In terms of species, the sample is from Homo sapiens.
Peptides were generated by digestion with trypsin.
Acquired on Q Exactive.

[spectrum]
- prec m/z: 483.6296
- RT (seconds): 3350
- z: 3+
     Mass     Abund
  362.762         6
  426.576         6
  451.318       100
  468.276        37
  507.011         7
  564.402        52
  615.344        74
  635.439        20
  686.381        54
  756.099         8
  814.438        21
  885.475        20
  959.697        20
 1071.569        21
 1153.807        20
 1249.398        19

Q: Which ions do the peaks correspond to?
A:
y1 +K(+304.21)	451.318
y2 +L	564.402
y3 +A	635.439
b1 +(+304.21)-Y	468.276
b2 +F	615.344
b3 +A	686.381
b4 +Q	814.438
b5 +A	885.475

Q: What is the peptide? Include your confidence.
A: (+304.21)-YFAQALK(+304.21)
Certainty: very strong, 99%
Alternatives: none found

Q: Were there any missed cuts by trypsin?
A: There are none.

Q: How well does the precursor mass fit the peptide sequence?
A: -1.0 ppm, based on a calculated m/z of 483.6301.

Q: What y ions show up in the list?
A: y1, y2 and y3.